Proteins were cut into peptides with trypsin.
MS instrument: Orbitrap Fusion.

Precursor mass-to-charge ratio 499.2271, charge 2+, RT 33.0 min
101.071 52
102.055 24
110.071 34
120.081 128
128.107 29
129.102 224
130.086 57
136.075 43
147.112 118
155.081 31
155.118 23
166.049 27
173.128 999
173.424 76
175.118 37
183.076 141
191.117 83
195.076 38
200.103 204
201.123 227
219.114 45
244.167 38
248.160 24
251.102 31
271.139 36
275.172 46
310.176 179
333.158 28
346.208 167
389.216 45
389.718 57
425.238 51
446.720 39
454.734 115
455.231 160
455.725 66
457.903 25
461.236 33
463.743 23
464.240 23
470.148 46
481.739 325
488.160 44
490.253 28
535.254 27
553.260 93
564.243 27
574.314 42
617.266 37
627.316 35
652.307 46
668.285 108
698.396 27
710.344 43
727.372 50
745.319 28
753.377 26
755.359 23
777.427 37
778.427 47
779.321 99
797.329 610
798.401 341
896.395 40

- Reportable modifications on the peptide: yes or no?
  The answer is no.

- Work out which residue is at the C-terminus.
  Lysine, i.e. K.

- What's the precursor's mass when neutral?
  996.440 Da [(m/z − 1.00728) × 2].

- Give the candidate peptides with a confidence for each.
  TVEDQDYK, secure, 99%

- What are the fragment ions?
  y1 +K at 147.112, y2 +Y at 310.176, y4 +QD at 553.260, y5 +D at 668.285, y6 +E at 797.329, y7 +V at 896.395, b2 +TV at 201.123, y1-H2O at 129.102, y1-NH3 at 130.086, y4-H2O at 535.254, y6-H2O at 779.321, a2 at 173.128, int(EDQD) at 488.160, immonium Q at 101.071, immonium E at 102.055, immonium Y at 136.075

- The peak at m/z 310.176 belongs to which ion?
  The signal at m/z 310.176 corresponds to y2, namely the last 2 residues (YK), charge 1+.

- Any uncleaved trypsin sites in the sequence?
  None present.